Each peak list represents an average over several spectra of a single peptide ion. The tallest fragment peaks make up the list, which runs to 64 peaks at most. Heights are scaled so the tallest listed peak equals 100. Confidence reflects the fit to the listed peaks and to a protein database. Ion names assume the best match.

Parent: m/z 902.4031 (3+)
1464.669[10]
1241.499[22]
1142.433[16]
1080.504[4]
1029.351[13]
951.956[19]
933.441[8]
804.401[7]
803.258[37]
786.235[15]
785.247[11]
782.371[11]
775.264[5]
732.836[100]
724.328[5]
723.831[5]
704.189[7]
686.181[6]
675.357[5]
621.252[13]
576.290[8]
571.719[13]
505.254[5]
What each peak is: 505.254 is y(4); 576.290 is y(5); 675.357 is y(6); 804.401 is y(7); 933.441 is y(8); 1080.504 is y(9); 1464.669 is y(13); 732.836 is y(13) 2+; 782.371 is y(14) 2+; 951.956 is y(17) 2+; 704.189 is b(6); 803.258 is b(7); 1029.351 is b(9); 1142.433 is b(10); 1241.499 is b(11); 723.831 is y(13)-H2O 2+; 724.328 is y(13)-NH3 2+; 686.181 is b(6)-H2O; 785.247 is b(7)-H2O; 786.235 is b(7)-NH3; 775.264 is a(7)
Ranked matches:
1) EDNDDDVPELVPGETFEEVAQETK: fairly high
Calculated monoisotopic mass: 2704.1875 Da
Explained intensity: 92%
Cleavages seen: 11 of 23
Residues whose order the peaks leave open: E1-D6, P8-E9, P12-T15, Q21-K24

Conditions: Species of origin: Zea mays. The fragmentation method was CID.